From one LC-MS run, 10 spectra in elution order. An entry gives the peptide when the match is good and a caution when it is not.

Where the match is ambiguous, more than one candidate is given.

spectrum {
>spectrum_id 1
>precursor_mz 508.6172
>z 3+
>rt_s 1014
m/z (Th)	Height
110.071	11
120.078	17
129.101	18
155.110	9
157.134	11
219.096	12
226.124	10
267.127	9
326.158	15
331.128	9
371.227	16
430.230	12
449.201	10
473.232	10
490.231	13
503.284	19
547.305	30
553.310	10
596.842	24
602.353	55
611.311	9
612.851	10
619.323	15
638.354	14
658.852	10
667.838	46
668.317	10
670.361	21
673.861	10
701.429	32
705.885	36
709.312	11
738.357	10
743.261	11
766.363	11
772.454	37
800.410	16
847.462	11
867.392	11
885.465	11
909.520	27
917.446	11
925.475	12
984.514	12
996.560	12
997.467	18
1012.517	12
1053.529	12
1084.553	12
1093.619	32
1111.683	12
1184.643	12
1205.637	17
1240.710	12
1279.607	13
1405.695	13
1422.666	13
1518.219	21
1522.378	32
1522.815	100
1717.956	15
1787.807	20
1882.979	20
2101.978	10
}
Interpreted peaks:
  602.353 y6
  772.454 y8
  705.885 y14²⁺
  1093.619 y11
  701.429 y7
  547.305 y11²⁺
  909.520 y9
  596.842 y12²⁺
  670.361 y13²⁺
  503.284 y5
  996.560 y10
  157.134 a2
  110.071 immonium H
ID: LAM(ox)VPSHAVVARTVG
P(correct): 0.99
Mods: oxidation on M3
Elemental formula: C66H114N20O19S
Precursor mass error: +0.5 ppm
Intensity explained: 31%
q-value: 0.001
Protein's organism: Bos taurus

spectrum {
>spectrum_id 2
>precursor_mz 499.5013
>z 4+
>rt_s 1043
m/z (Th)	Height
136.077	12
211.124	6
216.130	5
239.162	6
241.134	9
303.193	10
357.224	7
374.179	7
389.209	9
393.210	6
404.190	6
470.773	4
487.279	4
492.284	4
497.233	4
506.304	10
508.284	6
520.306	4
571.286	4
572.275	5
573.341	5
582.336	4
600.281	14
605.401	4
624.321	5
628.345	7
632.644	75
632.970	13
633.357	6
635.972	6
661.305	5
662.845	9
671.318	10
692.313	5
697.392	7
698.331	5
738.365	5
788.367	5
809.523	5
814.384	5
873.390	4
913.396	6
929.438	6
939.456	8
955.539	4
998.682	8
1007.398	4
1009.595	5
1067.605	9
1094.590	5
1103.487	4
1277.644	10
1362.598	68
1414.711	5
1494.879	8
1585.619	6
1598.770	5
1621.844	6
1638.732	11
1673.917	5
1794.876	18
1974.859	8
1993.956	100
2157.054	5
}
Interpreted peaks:
  632.644 y14³⁺
  1362.598 y10
  1794.876 y13
  600.281 y9²⁺
  136.077 immonium Y
  1638.732 y12
  671.318 y5
  662.845 b10²⁺
  939.456 y14-H2O²⁺
  357.224 b3
  738.365 y11²⁺
ID: VTRYIYNREEYARFD
P(correct): 0.90
Mods: none
Elemental formula: C90H131N25O27
Precursor mass error: +5.7 ppm
Intensity explained: 37%
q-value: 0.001
Protein's organism: Homo sapiens

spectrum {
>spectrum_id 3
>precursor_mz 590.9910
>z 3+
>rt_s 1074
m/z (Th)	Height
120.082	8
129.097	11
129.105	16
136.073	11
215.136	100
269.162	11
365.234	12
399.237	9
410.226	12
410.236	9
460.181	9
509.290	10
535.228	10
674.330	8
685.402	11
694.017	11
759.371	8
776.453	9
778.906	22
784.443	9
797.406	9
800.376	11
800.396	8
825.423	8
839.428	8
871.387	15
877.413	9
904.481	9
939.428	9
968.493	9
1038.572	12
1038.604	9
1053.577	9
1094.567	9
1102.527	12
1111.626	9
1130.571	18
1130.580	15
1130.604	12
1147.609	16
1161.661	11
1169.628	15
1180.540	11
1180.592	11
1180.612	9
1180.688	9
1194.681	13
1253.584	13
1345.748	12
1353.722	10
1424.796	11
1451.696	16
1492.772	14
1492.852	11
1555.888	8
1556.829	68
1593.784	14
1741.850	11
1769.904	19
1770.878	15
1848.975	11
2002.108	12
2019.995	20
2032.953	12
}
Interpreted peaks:
  215.136 y2
  1556.829 b14
  778.906 b14²⁺
  1130.571 b10
  1424.796 b13-H2O
  800.376 b7-H2O
  509.290 b4-H2O
  1353.722 b12-H2O
  399.237 b3
  825.423 b8-CH4SO
  674.330 b5
ID: EIRQM(ox)SGAQIKIANPV
P(correct): 0.90
Mods: oxidation on M5
Elemental formula: C75H131N23O24S
Precursor mass error: +3.0 ppm
Intensity explained: 31%
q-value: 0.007

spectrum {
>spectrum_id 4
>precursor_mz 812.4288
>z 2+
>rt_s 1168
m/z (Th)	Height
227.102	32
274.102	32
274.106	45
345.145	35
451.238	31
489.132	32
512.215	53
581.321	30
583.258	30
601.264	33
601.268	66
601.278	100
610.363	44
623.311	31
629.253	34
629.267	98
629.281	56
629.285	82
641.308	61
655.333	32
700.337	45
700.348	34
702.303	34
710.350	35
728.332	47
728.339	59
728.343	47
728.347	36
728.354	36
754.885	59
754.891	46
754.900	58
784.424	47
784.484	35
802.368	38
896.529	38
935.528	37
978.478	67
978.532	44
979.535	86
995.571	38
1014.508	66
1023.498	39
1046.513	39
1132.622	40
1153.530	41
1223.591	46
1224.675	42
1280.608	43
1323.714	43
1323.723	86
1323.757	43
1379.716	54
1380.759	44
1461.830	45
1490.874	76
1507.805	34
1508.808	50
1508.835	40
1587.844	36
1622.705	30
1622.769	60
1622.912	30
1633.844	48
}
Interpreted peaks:
  601.278 a6
  629.267 b6
  1014.508 b10
  728.339 b7
  754.900 b15²⁺
  1508.808 b15
  1380.759 b14
  610.363 y6
  1323.714 b13
  995.571 y10
  896.529 y9
  345.145 b4
  700.348 a7
  274.102 b3
  227.102 y2-NH3
ID: SGEAFHVGKTPIVGQP
P(correct): 0.90
Mods: none
Elemental formula: C73H114N20O22
Precursor mass error: +0.9 ppm
Intensity explained: 26%
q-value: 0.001
Protein's organism: Bos taurus

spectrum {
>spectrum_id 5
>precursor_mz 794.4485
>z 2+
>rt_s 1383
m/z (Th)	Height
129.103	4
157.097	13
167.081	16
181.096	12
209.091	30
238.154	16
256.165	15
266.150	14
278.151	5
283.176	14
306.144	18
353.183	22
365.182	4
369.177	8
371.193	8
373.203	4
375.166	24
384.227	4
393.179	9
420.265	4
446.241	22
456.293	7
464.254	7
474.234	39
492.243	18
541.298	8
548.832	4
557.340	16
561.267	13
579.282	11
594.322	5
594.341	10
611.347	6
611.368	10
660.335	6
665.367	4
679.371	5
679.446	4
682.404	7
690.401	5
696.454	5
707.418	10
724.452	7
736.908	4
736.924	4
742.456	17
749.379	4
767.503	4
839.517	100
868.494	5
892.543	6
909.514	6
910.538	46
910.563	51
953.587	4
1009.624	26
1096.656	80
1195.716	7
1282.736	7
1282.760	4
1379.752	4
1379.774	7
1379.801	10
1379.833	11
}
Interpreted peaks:
  839.517 b9
  910.538 b10
  375.166 y3-H2O
  446.241 y9²⁺
  256.165 AAL internal
  393.179 y3
  1195.716 b13
  892.543 b10-H2O
  660.335 y6-H2O
  129.103 y1-H2O
  749.379 y7
  420.265 b9²⁺
ID: ASLGLRVAAALTAMDK
P(correct): 0.35

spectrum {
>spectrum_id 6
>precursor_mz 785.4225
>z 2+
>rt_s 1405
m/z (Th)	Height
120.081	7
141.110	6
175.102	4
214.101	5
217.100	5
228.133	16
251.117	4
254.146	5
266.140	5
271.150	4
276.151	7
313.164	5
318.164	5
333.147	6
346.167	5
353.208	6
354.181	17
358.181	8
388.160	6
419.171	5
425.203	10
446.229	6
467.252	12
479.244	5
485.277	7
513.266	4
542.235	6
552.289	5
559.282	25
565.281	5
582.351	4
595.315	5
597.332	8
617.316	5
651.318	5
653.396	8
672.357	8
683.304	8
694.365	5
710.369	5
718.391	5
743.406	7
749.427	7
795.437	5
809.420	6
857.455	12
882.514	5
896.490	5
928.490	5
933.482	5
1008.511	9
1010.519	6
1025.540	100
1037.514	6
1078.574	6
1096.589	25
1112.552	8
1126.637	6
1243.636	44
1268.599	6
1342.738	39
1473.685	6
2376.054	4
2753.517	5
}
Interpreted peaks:
  1025.540 y10
  1243.636 y12
  1342.738 y13
  559.282 y5
  1096.589 y11
  228.133 b2
  857.455 y8
  1008.511 y10-NH3
  672.357 y6
  120.081 immonium F
  743.406 y7
  1078.574 y11-H2O
  809.420 b8-H2O
  928.490 y9
  513.266 y10²⁺
ID: VQVFAPANALPARSE
P(correct): 0.99
Mods: none
Elemental formula: C70H112N20O21
Precursor mass error: -0.4 ppm
Intensity explained: 51%
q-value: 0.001
Protein's organism: Homo sapiens

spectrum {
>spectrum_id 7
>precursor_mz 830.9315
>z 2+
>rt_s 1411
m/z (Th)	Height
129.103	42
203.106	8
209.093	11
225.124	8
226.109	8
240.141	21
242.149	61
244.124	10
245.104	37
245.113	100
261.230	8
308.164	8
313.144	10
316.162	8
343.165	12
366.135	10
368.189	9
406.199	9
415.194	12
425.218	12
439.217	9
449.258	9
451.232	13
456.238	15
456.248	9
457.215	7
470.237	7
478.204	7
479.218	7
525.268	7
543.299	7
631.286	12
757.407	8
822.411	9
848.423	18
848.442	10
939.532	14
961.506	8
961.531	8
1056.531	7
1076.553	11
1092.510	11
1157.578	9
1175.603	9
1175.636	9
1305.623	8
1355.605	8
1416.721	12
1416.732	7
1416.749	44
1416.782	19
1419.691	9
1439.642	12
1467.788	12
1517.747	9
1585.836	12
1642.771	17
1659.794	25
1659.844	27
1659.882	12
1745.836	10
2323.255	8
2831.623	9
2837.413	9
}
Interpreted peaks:
  245.113 y2
  242.149 b2
  1416.749 b14
  456.248 b4
  1419.691 y14
  439.217 b4-NH3
  822.411 p-NH3²⁺
  757.407 b15²⁺
  225.124 b2-NH3
ID: IQVDIGGGQTKTFAPE
P(correct): 0.90
Mods: none
Elemental formula: C73H117N19O25
Precursor mass error: +1.0 ppm
Intensity explained: 28%
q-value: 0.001
Protein's organism: Homo sapiens

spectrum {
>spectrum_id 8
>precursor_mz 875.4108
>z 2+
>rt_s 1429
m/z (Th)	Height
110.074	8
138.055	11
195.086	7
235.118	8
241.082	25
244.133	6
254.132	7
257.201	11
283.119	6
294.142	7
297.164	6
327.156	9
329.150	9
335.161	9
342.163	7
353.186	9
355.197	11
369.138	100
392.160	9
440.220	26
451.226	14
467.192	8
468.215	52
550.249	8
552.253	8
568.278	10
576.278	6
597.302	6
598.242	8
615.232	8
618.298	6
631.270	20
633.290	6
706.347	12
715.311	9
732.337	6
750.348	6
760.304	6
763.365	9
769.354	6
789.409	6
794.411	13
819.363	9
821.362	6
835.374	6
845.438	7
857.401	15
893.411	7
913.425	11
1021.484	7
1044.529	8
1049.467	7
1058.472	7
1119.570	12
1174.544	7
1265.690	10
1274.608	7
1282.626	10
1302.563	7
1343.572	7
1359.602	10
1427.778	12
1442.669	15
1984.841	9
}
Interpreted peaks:
  369.138 b3
  468.215 b4
  241.082 b2
  631.270 b5
  857.401 y9
  1359.602 b12
  1282.626 y12
  110.074 immonium H
  1302.563 b11
  893.411 b7
  633.290 y12-NH3²⁺
ID: (pyro)-QEQVYYVGHSQGTTIG
P(correct): 0.90
Mods: cyclisation to pyroglutamate on the N-terminus
Elemental formula: C77H112N20O27
Precursor mass error: +3.7 ppm
Intensity explained: 36%
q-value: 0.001
Protein's organism: Homo sapiens

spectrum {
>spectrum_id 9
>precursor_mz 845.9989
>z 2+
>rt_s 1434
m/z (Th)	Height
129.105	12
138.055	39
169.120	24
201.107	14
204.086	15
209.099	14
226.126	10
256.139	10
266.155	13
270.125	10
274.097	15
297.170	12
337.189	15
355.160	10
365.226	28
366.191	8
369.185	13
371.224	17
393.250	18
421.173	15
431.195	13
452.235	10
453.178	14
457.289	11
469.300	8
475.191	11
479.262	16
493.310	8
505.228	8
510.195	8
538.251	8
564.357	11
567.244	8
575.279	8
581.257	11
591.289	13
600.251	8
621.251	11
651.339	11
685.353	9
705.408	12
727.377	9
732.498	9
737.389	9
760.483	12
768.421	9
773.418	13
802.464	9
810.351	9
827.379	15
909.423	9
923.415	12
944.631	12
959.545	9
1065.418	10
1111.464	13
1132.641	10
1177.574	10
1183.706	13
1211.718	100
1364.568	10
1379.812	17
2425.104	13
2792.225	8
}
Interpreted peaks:
  1211.718 b13
  1379.812 b15
  760.483 b8
  564.357 b6
  493.310 b5
ID: KPVPAAPVPSPVAPAPVP
P(correct): 0.90
Mods: none
Elemental formula: C81H131N19O20
Precursor mass error: +0.9 ppm
Intensity explained: 17%
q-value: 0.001
Protein's organism: Homo sapiens

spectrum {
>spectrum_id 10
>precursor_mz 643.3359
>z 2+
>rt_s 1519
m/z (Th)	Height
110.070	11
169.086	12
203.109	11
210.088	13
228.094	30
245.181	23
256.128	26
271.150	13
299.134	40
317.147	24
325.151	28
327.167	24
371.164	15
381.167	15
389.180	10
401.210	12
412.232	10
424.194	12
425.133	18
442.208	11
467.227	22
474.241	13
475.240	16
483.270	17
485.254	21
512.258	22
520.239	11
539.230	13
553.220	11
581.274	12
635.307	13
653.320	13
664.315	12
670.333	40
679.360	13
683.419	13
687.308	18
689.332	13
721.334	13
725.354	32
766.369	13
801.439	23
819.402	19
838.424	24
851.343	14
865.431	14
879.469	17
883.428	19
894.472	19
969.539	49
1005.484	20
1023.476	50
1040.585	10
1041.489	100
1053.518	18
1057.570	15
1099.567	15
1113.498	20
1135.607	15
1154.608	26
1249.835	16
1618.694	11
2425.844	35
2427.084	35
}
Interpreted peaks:
  1041.489 b12
  1023.476 b12-H2O
  299.134 b4-H2O
  256.128 SAP internal
  327.167 ASAP internal
  317.147 b4
  801.439 y8
  467.227 b6-H2O
ID: SASAPAPASATEIL
P(correct): 0.90
Mods: none
Elemental formula: C55H92N14O21
Precursor mass error: +0.9 ppm
Intensity explained: 24%
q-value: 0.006
Protein's organism: Homo sapiens

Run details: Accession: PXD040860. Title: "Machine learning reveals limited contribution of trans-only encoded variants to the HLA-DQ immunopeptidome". Organism of origin: Homo sapiens. Digestion protocol: none (no protease). The spectra were recorded on TripleTOF 5600.